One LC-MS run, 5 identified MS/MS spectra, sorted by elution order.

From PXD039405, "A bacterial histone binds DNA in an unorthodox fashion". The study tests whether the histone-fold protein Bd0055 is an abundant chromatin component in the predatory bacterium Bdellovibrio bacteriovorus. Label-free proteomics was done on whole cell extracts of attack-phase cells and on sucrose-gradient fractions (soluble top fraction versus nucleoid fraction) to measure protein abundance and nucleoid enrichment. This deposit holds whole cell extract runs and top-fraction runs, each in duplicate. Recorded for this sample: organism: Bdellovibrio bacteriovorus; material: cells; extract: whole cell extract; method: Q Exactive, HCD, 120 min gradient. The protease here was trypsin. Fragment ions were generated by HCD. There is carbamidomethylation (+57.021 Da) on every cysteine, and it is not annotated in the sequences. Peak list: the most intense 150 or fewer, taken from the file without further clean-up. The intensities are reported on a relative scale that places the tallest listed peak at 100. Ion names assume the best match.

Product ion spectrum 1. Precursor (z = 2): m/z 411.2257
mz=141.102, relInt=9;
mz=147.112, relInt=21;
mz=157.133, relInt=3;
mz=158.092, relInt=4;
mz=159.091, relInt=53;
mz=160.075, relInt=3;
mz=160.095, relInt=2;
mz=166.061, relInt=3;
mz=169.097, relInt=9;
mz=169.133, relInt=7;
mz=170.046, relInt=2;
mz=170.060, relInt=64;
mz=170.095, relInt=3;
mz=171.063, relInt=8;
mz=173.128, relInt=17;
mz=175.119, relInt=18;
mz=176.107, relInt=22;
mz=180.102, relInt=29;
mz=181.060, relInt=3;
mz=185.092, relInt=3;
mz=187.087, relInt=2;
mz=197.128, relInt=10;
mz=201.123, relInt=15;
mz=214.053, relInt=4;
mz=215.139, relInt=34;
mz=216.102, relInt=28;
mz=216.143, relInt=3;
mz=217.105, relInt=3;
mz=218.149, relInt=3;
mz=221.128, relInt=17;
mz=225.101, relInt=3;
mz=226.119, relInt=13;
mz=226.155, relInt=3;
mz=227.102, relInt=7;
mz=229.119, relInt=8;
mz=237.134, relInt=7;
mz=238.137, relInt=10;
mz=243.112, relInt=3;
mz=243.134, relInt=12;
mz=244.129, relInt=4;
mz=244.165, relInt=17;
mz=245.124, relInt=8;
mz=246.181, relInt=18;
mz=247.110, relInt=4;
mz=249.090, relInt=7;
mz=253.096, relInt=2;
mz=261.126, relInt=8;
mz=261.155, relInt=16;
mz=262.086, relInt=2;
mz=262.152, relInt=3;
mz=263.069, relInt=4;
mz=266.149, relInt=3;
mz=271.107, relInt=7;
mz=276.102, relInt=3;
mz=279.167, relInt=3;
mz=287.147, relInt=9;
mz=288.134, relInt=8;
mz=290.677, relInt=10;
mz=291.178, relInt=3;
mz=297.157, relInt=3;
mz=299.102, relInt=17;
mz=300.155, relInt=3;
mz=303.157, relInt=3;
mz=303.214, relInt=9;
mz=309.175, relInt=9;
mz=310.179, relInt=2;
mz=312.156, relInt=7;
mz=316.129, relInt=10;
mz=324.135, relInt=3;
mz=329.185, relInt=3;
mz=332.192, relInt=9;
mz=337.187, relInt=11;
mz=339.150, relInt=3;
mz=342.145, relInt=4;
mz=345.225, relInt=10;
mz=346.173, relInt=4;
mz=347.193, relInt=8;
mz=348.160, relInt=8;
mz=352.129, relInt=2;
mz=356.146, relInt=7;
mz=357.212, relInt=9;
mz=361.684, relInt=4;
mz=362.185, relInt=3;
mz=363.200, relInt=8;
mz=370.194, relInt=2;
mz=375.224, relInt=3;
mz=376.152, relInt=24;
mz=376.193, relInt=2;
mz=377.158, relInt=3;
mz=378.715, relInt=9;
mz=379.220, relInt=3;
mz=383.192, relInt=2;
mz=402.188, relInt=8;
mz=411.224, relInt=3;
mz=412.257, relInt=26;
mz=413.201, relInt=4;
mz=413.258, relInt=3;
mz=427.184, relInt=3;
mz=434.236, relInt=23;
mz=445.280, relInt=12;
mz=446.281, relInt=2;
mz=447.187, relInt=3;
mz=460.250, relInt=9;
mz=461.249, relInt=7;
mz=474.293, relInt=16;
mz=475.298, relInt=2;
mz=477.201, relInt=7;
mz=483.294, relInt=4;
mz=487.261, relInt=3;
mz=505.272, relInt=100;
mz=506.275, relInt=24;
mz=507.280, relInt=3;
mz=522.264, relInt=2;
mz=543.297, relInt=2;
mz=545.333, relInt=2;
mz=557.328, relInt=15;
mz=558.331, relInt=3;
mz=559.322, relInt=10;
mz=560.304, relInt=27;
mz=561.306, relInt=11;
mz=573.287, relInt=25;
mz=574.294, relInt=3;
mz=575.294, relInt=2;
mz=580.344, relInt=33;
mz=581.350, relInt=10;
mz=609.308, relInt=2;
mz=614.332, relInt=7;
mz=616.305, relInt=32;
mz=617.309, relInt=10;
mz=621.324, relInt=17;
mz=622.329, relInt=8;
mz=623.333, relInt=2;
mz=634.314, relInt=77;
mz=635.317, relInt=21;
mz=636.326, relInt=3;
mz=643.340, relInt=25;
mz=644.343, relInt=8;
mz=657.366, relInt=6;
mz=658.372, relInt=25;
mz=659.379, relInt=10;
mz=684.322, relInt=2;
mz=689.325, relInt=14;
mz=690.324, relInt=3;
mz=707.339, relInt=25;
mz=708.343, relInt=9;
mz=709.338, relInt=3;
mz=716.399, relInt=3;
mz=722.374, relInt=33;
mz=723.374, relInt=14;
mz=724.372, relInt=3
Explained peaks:
147.112 y1 +K
246.181 y2 +V
375.224 y3 +E
474.293 y4 +V
621.324 y5 +M[Oxidation]
722.374 y6 +T
201.123 b2 +VT
348.160 b3 +M[Oxidation]
357.212 y3-H2O
557.328 y5-CH4SO
658.372 y6-CH4SO
173.128 a2
411.224 prec^2
475.298 y4 isotope
558.331 y5-CH4SO isotope
622.329 y5 isotope
623.333 y5 2nd isotope
659.379 y6-CH4SO isotope
723.374 y6 isotope
724.372 y6 2nd isotope
Candidate: VTM[Oxidation]VEVK
Conf.: fairly confident

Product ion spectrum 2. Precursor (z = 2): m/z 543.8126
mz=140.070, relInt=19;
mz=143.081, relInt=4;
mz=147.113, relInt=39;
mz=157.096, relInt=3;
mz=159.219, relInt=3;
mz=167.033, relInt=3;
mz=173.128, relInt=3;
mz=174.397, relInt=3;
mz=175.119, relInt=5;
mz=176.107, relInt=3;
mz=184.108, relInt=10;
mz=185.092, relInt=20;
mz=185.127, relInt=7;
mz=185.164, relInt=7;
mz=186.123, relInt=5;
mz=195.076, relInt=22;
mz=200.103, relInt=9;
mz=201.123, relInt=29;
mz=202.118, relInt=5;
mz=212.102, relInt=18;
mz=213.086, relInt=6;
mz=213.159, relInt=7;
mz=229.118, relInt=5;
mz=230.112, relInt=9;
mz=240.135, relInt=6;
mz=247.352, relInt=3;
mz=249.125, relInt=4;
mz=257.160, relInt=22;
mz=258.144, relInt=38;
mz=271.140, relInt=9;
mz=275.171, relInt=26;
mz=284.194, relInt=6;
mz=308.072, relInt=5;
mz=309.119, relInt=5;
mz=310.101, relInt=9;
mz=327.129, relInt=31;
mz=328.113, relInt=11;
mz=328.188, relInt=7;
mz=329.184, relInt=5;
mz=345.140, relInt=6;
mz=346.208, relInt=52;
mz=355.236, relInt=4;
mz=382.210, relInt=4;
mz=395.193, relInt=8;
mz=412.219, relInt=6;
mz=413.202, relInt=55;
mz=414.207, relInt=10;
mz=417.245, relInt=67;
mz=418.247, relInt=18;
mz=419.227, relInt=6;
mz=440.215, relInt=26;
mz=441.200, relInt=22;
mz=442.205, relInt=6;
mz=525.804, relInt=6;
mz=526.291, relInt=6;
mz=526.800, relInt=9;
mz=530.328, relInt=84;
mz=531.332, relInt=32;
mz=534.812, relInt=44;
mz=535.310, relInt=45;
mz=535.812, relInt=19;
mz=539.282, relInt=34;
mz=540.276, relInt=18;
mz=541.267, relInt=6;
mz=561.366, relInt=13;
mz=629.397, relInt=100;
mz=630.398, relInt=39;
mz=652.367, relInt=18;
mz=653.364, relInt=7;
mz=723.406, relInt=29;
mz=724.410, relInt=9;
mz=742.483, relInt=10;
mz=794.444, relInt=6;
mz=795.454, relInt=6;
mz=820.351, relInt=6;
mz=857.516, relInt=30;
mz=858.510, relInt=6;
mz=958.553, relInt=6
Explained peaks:
147.113 y1 +K
275.171 y2 +Q
346.208 y3 +A
417.245 y4 +A
530.328 y5 +L
629.397 y6 +V
742.483 y7 +I
857.516 y8 +D
958.553 y9 +T
230.112 b2 +QT
345.140 b3 +D
257.160 y2-H2O
258.144 y2-NH3
329.184 y3-NH3
212.102 b2-H2O
213.086 b2-NH3
327.129 b3-H2O
328.113 b3-NH3
440.215 b4-H2O
441.200 b4-NH3
539.282 b5-H2O
652.367 b6-H2O
723.406 b7-H2O
794.444 b8-H2O
202.118 a2
143.081 AA internal
185.127 LA internal
185.164 IV-CO internal
200.103 AQ internal
201.123 DI-CO internal
213.159 IV internal
229.118 DI internal
271.140 AAQ internal
284.194 VLA internal
328.188 DIV internal
355.236 VLAA internal
418.247 y4 isotope
442.205 b4-NH3 isotope
531.332 y5 isotope
630.398 y6 isotope
653.364 b6-H2O isotope
724.410 b7-H2O isotope
795.454 b8-H2O isotope
Candidate: QTDIVLAAQK
Conf.: confident

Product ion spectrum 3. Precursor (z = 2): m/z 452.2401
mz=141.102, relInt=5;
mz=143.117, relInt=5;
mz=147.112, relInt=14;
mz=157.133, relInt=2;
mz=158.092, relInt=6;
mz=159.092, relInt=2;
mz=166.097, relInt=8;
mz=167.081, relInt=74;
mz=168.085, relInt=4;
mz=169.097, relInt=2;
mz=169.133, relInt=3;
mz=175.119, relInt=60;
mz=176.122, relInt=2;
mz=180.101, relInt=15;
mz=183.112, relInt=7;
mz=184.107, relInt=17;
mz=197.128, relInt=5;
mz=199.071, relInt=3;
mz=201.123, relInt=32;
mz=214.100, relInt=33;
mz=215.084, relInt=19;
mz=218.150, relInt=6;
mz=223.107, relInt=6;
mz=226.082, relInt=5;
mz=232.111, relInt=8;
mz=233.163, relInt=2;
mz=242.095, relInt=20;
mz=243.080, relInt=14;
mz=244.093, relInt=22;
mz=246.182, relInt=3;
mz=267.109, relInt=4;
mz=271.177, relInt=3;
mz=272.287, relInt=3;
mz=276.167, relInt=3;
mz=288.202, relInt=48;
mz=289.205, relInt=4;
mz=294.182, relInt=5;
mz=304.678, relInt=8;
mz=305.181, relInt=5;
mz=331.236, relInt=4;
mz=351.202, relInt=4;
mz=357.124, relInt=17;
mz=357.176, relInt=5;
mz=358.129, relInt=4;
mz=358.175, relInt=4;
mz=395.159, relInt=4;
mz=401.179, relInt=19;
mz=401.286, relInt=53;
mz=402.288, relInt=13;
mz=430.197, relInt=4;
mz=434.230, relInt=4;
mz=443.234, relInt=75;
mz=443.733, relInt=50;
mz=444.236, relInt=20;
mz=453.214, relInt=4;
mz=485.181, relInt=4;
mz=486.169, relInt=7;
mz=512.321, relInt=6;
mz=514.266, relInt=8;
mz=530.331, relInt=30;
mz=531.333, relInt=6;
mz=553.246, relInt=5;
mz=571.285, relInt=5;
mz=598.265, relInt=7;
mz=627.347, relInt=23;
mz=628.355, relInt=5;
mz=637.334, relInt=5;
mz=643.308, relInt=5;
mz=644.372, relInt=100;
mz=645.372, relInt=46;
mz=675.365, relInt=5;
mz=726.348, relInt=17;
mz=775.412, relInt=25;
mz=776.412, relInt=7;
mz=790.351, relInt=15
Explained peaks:
175.119 y1 +R
288.202 y2 +L
401.286 y3 +L
530.331 y4 +E
644.372 y5 +N
775.412 y6 +M
158.092 y1-NH3
271.177 y2-NH3
512.321 y4-H2O
627.347 y5-NH3
242.095 b2-H2O
243.080 b2-NH3
357.124 b3-NH3
485.181 b4-H2O
486.169 b4-NH3
598.265 b5-H2O
232.111 a2
443.234 prec-H2O^2
226.082 NE-H2O internal
244.093 NE internal
357.176 NEL internal
176.122 y1 isotope
289.205 y2 isotope
358.129 b3-NH3 isotope
402.288 y3 isotope
443.733 prec-H2O^2 isotope
444.236 prec-H2O^2 2nd isotope
531.333 y4 isotope
628.355 y5-NH3 isotope
645.372 y5 isotope
776.412 y6 isotope
Candidate: QMNELLR
Conf.: confident

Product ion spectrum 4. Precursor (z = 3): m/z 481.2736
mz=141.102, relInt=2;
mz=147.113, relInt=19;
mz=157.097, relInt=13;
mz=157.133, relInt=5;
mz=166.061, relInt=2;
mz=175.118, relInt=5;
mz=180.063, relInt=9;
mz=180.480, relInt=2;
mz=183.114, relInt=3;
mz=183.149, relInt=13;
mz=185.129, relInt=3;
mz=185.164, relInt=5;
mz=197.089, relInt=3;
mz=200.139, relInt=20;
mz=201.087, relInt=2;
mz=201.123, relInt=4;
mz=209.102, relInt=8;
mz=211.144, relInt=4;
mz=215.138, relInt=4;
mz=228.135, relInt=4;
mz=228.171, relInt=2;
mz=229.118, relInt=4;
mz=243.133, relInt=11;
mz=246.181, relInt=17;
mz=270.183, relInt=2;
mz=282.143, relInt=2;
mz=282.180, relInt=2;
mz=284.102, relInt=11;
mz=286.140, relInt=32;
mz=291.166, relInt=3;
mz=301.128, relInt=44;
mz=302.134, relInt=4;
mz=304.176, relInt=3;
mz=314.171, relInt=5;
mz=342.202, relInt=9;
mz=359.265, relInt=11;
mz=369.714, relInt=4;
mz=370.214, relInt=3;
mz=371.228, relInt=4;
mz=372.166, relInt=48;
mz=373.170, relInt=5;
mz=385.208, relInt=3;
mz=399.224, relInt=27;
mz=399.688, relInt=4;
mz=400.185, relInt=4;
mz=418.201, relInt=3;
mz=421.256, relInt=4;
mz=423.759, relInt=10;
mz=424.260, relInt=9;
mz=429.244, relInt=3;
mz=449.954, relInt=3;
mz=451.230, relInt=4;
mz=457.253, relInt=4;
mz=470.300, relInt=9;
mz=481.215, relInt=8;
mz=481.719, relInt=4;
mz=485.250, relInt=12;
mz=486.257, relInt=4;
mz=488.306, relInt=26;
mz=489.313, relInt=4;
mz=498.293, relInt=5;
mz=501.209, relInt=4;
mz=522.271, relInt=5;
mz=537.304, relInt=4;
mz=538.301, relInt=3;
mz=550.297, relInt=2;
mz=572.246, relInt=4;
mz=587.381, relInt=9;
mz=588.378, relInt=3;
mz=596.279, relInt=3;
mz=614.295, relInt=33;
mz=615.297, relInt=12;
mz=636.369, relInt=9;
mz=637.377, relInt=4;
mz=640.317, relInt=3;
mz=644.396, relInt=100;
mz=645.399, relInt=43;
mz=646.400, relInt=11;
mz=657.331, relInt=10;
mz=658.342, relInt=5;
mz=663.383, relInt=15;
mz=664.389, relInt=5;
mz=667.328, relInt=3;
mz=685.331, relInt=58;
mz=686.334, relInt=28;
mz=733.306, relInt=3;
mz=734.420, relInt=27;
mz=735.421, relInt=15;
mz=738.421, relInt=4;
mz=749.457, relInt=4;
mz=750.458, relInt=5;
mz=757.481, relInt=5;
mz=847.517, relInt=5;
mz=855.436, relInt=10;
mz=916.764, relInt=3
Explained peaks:
147.113 y1 +K
246.181 y2 +V
359.265 y3 +L
488.306 y4 +E
587.381 y5 +V
644.396 y6 +G
757.481 y7 +L
301.128 b2 +YH
372.166 b3 +A
485.250 b4 +L
614.295 b5 +E
685.331 b6 +A
855.436 b8 +LG
228.171 y2-H2O
470.300 y4-H2O
596.279 b5-H2O
457.253 a4
657.331 a6
157.097 GV internal
157.133 AL-CO internal
185.129 AL internal
201.087 EA internal
201.123 VE-CO internal
209.102 HA internal
215.138 LE-CO internal
229.118 VE internal
243.133 LE internal
270.183 LGV internal
286.140 GVE internal
314.171 ALE internal
342.202 VEL internal
385.208 ALEA internal
399.224 LGVE internal
451.230 HALE internal
302.134 b2 isotope
373.170 b3 isotope
486.257 b4 isotope
489.313 y4 isotope
615.297 b5 isotope
645.399 y6 isotope
646.400 y6 2nd isotope
686.334 b6 isotope
Candidate: YHALEALGVELVK
Conf.: confident
Likely interfering peptide: IPLVFVSGK (2+, m/z 480.30): b2 211.144, y3 291.166, y5 537.304, y6 636.369, y7 749.457

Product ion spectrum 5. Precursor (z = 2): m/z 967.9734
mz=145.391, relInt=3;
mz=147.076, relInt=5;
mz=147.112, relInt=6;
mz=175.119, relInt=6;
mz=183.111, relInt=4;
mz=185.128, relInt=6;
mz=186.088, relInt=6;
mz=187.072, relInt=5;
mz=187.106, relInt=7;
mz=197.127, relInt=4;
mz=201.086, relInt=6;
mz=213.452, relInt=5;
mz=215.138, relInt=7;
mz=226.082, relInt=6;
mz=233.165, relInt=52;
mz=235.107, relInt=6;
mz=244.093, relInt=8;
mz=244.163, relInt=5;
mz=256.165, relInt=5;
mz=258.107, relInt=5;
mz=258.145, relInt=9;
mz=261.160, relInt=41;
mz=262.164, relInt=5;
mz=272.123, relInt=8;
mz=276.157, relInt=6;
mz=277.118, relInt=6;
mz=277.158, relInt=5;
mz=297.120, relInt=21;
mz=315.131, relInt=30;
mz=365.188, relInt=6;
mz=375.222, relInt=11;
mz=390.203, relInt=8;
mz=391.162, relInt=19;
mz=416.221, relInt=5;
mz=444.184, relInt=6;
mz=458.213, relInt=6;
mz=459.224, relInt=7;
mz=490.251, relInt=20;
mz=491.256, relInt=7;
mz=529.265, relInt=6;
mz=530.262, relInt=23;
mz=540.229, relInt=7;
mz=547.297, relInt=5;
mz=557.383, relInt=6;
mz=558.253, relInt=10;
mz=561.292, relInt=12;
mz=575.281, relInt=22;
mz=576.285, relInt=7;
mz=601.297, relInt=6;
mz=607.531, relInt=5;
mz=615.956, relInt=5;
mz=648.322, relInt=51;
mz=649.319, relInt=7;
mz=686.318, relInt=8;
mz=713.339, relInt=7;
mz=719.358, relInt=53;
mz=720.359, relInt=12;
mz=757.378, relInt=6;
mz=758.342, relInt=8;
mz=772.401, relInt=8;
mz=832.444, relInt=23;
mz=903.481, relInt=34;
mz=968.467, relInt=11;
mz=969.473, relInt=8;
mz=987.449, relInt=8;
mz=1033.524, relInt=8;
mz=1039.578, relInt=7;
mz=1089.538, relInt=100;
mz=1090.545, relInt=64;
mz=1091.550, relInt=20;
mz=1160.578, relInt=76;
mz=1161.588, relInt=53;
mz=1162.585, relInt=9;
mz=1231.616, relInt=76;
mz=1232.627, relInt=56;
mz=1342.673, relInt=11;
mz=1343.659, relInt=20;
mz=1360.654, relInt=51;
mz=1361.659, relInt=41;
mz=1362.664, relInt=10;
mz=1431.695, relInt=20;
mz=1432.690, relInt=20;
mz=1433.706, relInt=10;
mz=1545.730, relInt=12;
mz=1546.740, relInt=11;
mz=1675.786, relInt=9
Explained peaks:
147.112 y1 +K
276.157 y2 +E
375.222 y3 +V
490.251 y4 +D
561.292 y5 +A
648.322 y6 +S
719.358 y7 +A
832.444 y8 +L
903.481 y9 +A
1089.538 y11 +GE
1160.578 y12 +A
1231.616 y13 +A
1360.654 y14 +E
1431.695 y15 +A
1545.730 y16 +N
261.160 b2 +LF
390.203 b3 +E
575.281 b5 +NA
258.145 y2-H2O
1342.673 y14-H2O
558.253 b5-NH3
686.318 b6-H2O
758.342 b7-NH3
233.165 a2
185.128 AL internal
186.088 NA internal
187.072 GE internal
201.086 AE internal
226.082 EN-H2O internal
244.093 EN internal
256.165 ALA internal
258.107 AGE internal
272.123 AEA internal
277.118 FE internal
297.120 ENA-H2O internal
315.131 ENA internal
391.162 FEN internal
262.164 b2 isotope
491.256 y4 isotope
576.285 b5 isotope
649.319 y6 isotope
720.359 y7 isotope
1090.545 y11 isotope
1091.550 y11 2nd isotope
1161.588 y12 isotope
1162.585 y12 2nd isotope
1232.627 y13 isotope
1361.659 y14 isotope
1362.664 y14 2nd isotope
1432.690 y15 isotope
1433.706 y15 2nd isotope
1546.740 y16 isotope
Candidate: LFENAEAAGEALASADVEK
Conf.: confident